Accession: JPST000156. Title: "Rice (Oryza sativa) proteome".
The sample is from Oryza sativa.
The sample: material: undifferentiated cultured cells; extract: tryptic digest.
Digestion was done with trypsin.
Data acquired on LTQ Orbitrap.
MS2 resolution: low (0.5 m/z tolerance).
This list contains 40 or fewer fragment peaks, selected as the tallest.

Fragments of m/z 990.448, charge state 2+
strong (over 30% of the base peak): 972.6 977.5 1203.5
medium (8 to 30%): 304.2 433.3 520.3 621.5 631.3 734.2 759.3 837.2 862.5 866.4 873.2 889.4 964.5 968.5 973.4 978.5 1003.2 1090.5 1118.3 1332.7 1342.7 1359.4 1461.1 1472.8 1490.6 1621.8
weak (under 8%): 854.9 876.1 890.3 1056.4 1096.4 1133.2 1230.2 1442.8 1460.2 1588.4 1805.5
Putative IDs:
* NDEMGTELIDQLTSEER: 99%
Monoisotopic mass: 1978.8790 Da | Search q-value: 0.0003
Assigned peaks: 304.2: y2, 433.3: y3, 520.3: y4, 621.5: y5, 734.2: y6, 862.5: y7, 977.5: y8, 1090.5: y9, 1203.5: y10, 1332.7: y11, 1490.6: y13, 1621.8: y14, 876.1: y15 2+, 1118.3: b10, 1805.5: b16, 1472.8: y13-H2O, 631.3: b6-NH3, 759.3: b7-H2O, 873.2: b8-NH3, 1342.7: b12-NH3, 1442.8: b13-H2O, 978.5: y8 13C